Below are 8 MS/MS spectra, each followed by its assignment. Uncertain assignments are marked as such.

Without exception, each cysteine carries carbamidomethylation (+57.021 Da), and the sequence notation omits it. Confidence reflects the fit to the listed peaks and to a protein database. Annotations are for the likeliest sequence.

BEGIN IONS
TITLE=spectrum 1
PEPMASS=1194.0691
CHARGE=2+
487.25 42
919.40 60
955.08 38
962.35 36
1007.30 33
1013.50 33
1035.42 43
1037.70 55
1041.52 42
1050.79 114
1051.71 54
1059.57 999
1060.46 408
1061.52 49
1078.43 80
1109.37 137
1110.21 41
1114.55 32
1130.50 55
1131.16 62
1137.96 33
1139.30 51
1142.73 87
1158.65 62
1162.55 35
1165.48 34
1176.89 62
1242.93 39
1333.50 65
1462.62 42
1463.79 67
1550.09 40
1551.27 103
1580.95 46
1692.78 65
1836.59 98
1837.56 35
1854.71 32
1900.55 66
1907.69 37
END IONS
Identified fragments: [(1059.57, "y20^2"), (1109.37, "y21^2"), (1050.79, "y20-H2O^2 or y20-NH3^2"), (1836.59, "y17"), (1333.50, "y12"), (1692.78, "y15"), (1462.62, "y13"), (487.25, "y5"), (1907.69, "y18"), (1837.56, "y17 13C"), (1165.48, "y22^2")]
What it could be:
- GLVPLAGSN(deam)DESWCQGLDGLAAR: moderate, 80%

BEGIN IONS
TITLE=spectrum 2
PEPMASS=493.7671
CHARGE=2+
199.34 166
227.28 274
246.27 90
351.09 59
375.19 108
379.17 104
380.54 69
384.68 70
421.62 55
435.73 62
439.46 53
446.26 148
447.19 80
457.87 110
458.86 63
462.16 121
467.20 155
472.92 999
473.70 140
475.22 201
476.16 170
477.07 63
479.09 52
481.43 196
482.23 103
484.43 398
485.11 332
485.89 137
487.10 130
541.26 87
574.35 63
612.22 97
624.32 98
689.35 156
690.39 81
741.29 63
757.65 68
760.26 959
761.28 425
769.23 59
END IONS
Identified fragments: [(760.26, "y7"), (761.28, "y7 13C"), (485.11, "parent-H2O^2"), (227.28, "b2"), (199.34, "a2"), (467.20, "b4-NH3"), (446.26, "y4"), (375.19, "y3"), (612.22, "b6"), (246.27, "y2"), (541.26, "b5"), (741.29, "b7")]
What it could be:
- LIQ(deam)QGAEAR: weak, 55%
- LIQQ(deam)GAEAR: weak, 45%
The site of the modification is ambiguous.
Organism: Ceratopteris richardii

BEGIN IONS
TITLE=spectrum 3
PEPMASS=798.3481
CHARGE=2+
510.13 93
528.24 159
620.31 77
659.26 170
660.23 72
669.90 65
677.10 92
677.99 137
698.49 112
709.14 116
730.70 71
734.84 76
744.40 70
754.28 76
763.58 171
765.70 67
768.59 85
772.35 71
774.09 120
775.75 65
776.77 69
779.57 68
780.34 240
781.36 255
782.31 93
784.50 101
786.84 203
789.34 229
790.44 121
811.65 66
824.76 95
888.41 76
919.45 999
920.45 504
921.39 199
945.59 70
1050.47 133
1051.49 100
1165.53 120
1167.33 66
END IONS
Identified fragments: [(919.45, "y8"), (920.45, "y8 13C"), (789.34, "parent-H2O^2"), (659.26, "b6-H2O"), (528.24, "b5-H2O"), (1050.47, "y9"), (1165.53, "y10"), (774.09, "b7"), (709.14, "y6"), (698.49, "y12^2"), (1051.49, "y9 13C"), (677.10, "b6"), (660.23, "b6-H2O 13C")]
What it could be:
- EATEDMPLDNDAFK: strong, 90%
Chemical formula: C67H102N16O27S | Precursor error: -0.3 ppm | Matched intensity: 51% | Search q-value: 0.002 | Organism: Ceratopteris richardii | Peptide ends: one end was not made by the enzyme

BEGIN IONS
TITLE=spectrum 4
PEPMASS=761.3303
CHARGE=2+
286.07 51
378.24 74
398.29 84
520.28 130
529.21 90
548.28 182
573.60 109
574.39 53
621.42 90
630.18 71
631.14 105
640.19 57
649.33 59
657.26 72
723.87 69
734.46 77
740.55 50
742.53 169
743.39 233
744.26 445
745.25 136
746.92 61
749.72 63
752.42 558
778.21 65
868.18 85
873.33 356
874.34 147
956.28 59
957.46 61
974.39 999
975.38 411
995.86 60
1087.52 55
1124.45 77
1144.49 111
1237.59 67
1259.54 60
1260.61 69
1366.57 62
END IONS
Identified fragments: [(974.39, "y8"), (752.42, "parent-H2O^2"), (744.26, "y6"), (975.38, "y8 13C"), (873.33, "y7"), (548.28, "b5"), (874.34, "y7 13C"), (745.25, "y6 13C"), (520.28, "a5"), (1144.49, "y10"), (631.14, "b6-H2O"), (621.42, "y11-H2O^2"), (529.21, "y4"), (398.29, "y3"), (1124.45, "b10"), (378.24, "b3"), (657.26, "y5"), (630.18, "y11^2"), (1237.59, "b11"), (778.21, "b7"), (1366.57, "b12"), (957.46, "y8-NH3"), (1259.54, "y11"), (649.33, "b6"), (956.28, "y8-H2O"), (640.19, "y5-NH3"), (1087.52, "y9")]
What it could be:
- FDDGLTESQMLEH: very strong, 99%
Chemical formula: C64H96N16O25S | Precursor error: +0.5 ppm | Matched intensity: 80% | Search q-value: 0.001 | Organism: Ceratopteris richardii | Peptide ends: one end was not made by the enzyme

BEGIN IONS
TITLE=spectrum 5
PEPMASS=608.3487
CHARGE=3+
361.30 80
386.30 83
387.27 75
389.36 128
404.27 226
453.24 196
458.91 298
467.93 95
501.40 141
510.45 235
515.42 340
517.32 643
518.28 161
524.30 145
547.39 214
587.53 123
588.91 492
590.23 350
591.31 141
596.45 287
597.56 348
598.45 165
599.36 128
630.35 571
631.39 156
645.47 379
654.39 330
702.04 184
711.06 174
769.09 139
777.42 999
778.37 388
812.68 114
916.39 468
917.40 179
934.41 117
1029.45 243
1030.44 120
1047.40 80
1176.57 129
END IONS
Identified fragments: none
What it could be: no confident match

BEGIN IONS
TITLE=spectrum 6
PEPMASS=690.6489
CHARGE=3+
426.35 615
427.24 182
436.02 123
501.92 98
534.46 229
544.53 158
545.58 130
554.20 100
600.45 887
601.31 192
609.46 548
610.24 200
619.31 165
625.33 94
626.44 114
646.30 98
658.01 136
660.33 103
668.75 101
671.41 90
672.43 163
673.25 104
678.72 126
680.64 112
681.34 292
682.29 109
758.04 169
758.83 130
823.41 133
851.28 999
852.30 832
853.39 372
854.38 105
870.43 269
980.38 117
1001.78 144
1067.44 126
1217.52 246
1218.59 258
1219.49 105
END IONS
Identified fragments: [(851.28, "y7"), (426.35, "y7^2"), (609.46, "b11^2"), (870.43, "b8"), (1217.52, "b11"), (534.46, "y9^2"), (758.04, "b14^2"), (658.01, "b12^2"), (823.41, "b15^2"), (1067.44, "y9"), (980.38, "y8"), (554.20, "y4"), (625.33, "y5")]
What it could be:
- KVEEALEAMSEPEAMEM(ox)K via the M+2 peak: moderate, 75%
- KVEEALEAMSEPEAM(ox)EMK via the M+2 peak: very weak, 15%
The site of the modification is ambiguous.
Organism: Ceratopteris richardii

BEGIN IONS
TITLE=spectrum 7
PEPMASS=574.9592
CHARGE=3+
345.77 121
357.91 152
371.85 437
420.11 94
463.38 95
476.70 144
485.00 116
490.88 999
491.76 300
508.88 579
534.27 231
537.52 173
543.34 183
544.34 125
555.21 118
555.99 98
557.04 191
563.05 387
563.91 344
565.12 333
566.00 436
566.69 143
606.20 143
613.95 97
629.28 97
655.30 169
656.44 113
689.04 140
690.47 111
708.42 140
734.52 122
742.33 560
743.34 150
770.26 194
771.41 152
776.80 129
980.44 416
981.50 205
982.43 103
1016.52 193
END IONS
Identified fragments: [(490.88, "y8^2"), (742.33, "b7"), (371.85, "b7^2"), (980.44, "y8"), (534.27, "y9^2"), (981.50, "y8 13C"), (770.26, "y6"), (655.30, "b6"), (743.34, "b7 13C"), (476.70, "b9^2"), (776.80, "y13^2"), (420.11, "b8^2")]
What it could be:
- GLKDQISPLSEYEDK via the M+1 peak: moderate, 80%

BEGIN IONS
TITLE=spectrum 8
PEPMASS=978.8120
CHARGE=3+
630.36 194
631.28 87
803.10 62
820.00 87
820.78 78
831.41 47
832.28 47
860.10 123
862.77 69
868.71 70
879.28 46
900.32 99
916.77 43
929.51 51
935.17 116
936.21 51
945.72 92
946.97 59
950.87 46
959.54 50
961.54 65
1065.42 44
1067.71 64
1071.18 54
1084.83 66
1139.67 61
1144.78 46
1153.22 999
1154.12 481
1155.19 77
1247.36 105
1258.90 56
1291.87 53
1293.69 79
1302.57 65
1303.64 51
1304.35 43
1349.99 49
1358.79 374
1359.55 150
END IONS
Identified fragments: [(1153.22, "b24^2"), (1358.79, "b28^2"), (630.36, "y6"), (945.72, "b19^2"), (631.28, "y6 13C"), (803.10, "b16^2"), (1071.18, "y22^2"), (929.51, "y19^2"), (1304.35, "y27^2")]
What it could be:
- TLLSPNPAPADSHTSDPGMTGSGIPNSISI: strong, 90%
Chemical formula: C124H200N34O46S | Precursor error: +2.2 ppm | Matched intensity: 44% | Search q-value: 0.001 | Organism: Ceratopteris richardii | Peptide ends: one end was not made by the enzyme

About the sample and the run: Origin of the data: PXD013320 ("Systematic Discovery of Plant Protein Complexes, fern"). The sample derives from Ceratopteris richardii. Peptides were generated by digestion with trypsin. MS/MS acquired on Orbitrap Fusion. Fragment m/z values are accurate only to about 0.5.